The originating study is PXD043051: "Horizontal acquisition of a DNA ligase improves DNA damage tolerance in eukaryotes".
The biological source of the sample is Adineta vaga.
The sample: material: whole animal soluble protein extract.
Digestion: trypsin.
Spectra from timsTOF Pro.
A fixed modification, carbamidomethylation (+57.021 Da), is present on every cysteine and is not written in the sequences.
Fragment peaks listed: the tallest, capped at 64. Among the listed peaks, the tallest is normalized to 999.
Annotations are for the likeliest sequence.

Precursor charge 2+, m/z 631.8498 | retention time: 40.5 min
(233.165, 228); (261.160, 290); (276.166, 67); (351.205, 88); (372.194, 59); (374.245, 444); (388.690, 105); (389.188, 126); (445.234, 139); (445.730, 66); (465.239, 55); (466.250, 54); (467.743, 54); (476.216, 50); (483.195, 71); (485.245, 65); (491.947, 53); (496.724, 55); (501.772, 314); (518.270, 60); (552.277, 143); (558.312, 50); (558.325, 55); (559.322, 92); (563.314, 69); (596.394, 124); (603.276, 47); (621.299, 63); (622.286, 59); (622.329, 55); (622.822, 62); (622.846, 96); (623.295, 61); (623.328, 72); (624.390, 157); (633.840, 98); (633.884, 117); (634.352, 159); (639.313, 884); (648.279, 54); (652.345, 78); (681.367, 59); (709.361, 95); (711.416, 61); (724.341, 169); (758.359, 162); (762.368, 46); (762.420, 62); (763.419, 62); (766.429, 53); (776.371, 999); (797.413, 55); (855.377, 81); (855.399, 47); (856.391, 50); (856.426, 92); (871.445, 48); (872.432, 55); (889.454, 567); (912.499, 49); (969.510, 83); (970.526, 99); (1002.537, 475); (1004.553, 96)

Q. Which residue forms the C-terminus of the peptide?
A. K, that is, lysine.

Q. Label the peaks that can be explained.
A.
351.205 → y3 +GFK
465.239 → y4 +N
552.277 → y5 +S
639.313 → y6 +S
776.371 → y7 +H
388.690 → y7 2+
889.454 → y8 +L
445.234 → y8 2+
1002.537 → y9 +L
501.772 → y9 2+
558.312 → y10 2+ +I
261.160 → b2 +FI
374.245 → b3 +L
624.390 → b5 +LH
711.416 → b6 +S
912.499 → b8 +SN
969.510 → b9 +G
621.299 → y6-H2O
622.286 → y6-NH3
758.359 → y7-H2O
871.445 → y8-H2O
872.432 → y8-NH3
233.165 → a2
596.394 → a5
622.846 → parent-H2O 2+
623.328 → parent-NH3 2+

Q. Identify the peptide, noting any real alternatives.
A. FILLHSSNGFK
Reliability: 99%